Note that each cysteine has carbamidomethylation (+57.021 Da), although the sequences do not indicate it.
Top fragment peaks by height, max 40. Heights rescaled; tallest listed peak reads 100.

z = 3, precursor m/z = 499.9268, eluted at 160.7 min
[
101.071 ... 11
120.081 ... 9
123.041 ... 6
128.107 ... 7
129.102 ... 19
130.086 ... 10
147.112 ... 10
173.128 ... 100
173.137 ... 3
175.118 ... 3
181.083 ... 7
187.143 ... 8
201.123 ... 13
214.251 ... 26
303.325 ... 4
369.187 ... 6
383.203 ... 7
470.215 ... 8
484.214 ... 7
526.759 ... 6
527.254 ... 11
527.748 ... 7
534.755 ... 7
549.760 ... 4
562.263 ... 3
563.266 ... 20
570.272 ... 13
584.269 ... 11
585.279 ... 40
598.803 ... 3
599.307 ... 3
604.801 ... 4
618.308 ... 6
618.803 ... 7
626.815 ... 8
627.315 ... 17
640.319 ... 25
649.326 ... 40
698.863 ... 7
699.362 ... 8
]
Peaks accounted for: [(129.102, "y1-H2O"), (130.086, "y1-NH3"), (147.112, "y1"), (173.128, "a2"), (201.123, "b2"), (598.803, "y10++"), (599.307, "y10++ iso1"), (640.319, "y11-H2O++"), (649.326, "y11++"), (698.863, "y12++"), (699.362, "y12++ iso1")]
Peptide: TVTLMELINNIAK with a calcium ion in place of two protons (+37.947 Da); the site is not settled - speculative

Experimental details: The sample: organism: microbial mat metagenome (Epsilon- and Gammaproteobacteria); material: filamentous microbial biofilm; setting: shallow-water marine gas vent, about 3 m depth; extract: total protein, Laemmli buffer and urea, in-gel trypsin digest; method: label-free nanoLC-MS/MS, C18, Q Exactive HF, data-dependent acquisition. Proteins were cut into peptides with trypsin.